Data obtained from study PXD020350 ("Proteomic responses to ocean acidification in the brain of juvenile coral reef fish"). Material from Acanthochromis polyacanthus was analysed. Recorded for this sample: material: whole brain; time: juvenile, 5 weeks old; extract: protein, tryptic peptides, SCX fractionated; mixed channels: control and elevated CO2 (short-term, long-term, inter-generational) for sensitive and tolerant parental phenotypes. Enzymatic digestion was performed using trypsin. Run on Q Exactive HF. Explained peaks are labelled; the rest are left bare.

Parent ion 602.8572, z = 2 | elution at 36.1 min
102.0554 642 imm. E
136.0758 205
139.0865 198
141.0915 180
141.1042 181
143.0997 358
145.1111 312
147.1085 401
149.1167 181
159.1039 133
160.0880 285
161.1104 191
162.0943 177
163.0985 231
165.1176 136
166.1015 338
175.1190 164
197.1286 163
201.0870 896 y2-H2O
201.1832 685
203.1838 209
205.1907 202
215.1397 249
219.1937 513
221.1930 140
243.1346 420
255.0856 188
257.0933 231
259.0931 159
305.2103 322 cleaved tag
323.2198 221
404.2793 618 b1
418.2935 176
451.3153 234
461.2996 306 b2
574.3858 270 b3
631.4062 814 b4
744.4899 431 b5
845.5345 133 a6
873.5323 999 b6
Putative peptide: [+304.2054]-VGLGLELEA (0.99)
Theoretical neutral mass: 1203.7018 Da
Mass error: -1.6 ppm
Intensity explained: 42%
Source protein: Non-selective voltage-gated ion channel VDAC2 (A0A3Q1FK42)
Organism: Acanthochromis polyacanthus
Measured neutral mass: 1203.700 Da